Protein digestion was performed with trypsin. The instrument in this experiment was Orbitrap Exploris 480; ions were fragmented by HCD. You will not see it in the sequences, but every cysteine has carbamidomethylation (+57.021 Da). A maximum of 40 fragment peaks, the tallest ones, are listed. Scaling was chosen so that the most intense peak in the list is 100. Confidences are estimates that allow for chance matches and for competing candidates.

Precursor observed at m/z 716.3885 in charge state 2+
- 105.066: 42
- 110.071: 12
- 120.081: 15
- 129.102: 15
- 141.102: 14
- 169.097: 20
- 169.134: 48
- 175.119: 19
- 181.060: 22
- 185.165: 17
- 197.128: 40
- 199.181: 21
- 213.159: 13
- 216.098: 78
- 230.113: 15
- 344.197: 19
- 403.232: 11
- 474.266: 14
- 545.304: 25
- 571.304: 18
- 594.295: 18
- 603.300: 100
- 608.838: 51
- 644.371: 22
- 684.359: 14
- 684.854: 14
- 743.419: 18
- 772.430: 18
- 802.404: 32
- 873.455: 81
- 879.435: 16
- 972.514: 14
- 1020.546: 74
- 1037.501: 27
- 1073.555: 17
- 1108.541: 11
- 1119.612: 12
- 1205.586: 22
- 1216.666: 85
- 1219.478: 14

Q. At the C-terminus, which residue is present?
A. Lysine, symbol K.

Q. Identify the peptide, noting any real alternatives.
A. {"SQPVFTQVAAANAK": "90%"}

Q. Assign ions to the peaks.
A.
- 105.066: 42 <?>
- 110.071: 12 <?>
- 120.081: 15 <Imm-F>
- 129.102: 15 <y1-H2O>
- 141.102: 14 <?>
- 169.097: 20 <?>
- 169.134: 48 <?>
- 175.119: 19 <?>
- 181.060: 22 <?>
- 185.165: 17 <?>
- 197.128: 40 <?>
- 199.181: 21 <?>
- 213.159: 13 <?>
- 216.098: 78 <b2>
- 230.113: 15 <?>
- 344.197: 19 <int PVF>
- 403.232: 11 <y4>
- 474.266: 14 <y5>
- 545.304: 25 <y6>
- 571.304: 18 <?>
- 594.295: 18 <?>
- 603.300: 100 <?>
- 608.838: 51 <y12++>
- 644.371: 22 <y7>
- 684.359: 14 <?>
- 684.854: 14 <?>
- 743.419: 18 <?>
- 772.430: 18 <y8>
- 802.404: 32 <?>
- 873.455: 81 <?>
- 879.435: 16 <?>
- 972.514: 14 <?>
- 1020.546: 74 <y10>
- 1037.501: 27 <?>
- 1073.555: 17 <?>
- 1108.541: 11 <?>
- 1119.612: 12 <y11>
- 1205.586: 22 <?>
- 1216.666: 85 <y12>
- 1219.478: 14 <?>